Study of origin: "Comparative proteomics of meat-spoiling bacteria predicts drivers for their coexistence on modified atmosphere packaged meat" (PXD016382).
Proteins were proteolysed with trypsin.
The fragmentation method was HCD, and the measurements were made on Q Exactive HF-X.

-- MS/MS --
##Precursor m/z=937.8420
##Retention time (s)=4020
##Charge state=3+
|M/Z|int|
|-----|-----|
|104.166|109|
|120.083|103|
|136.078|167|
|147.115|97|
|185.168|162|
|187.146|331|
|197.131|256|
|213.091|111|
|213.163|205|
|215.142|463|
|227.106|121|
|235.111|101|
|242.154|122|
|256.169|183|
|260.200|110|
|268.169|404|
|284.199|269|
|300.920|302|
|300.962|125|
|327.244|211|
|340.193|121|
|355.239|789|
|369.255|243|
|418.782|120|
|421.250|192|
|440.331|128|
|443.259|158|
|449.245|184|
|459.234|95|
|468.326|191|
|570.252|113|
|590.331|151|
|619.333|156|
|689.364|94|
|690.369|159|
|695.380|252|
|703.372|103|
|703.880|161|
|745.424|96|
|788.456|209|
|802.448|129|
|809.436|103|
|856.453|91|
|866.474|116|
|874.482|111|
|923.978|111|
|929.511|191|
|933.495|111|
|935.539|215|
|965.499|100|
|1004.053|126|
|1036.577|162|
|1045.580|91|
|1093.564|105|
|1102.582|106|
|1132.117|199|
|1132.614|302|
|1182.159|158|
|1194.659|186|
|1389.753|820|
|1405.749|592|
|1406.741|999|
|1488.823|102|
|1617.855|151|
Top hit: LTAYVGSIQ(deam)FIEVPFTEIQEEIKR
Reliability: 0.65
Precursor neutral mass: 2810.504 Da
Labelled peaks: 802.45 y6 | 1389.75 y11 | 695.38 y11 2+ | 1488.82 y12 | 1617.86 y13 | 809.44 y13 2+ | 1132.61 y19 2+ | 215.14 b2 | 449.25 b4 | 1194.66 b11 | 197.13 b2-H2O | 268.17 b3-H2O | 1405.75 b13-NH3 | 187.15 a2 | 421.25 a4 | 120.08 imm(F) | 136.08 imm(Y) | 1406.74 b13-NH3 isotope